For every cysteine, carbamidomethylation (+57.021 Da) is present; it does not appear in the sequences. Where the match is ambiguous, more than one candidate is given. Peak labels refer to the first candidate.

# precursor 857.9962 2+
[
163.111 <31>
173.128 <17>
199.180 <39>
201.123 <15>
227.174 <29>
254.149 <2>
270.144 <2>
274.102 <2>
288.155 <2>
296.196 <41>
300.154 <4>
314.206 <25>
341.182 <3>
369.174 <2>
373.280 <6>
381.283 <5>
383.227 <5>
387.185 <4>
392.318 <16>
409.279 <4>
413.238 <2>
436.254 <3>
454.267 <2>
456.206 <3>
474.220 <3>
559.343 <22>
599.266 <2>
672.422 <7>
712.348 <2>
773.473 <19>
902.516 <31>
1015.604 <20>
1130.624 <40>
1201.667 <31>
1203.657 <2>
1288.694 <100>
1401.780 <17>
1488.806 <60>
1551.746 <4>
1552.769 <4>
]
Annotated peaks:
- 1288.694: y12
- 1488.806: y14
- 296.196: b3-H2O
- 1130.624: y10
- 199.180: a2
- 1201.667: y11
- 902.516: y8
- 227.174: b2
- 314.206: b3
- 559.343: y5
- 1015.604: y9
- 773.473: y7
- 1401.780: y13
- 173.128: LS-CO internal
- 201.123: LS internal
- 672.422: y6
- 373.280: y3
- 387.185: ISAD internal
- 300.154: ADI internal
- 409.279: b4-H2O
- 288.155: SIS internal
- 270.144: SIS-H2O internal
- 274.102: SAD internal
- 413.238: IGEI internal
Hits:
1. ILSISADIETIGEILK (near certain)
Formula: C77H135N17O26; Explained intensity: 86%; Cleavages seen: 11 of 15; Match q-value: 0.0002; Organism: Homo sapiens; Neutral mass: 1713.978 Da; Stretches of unproven order: G12-E13, I14-K16

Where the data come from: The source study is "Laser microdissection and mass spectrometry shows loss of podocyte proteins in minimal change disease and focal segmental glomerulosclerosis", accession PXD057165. Sample source (organism): Homo sapiens. Sample conditions: material: kidney glomeruli (laser-microdissected, FFPE biopsy); clinical group: minimal change disease. Peptides were generated by digestion with trypsin. MS used: Q Exactive.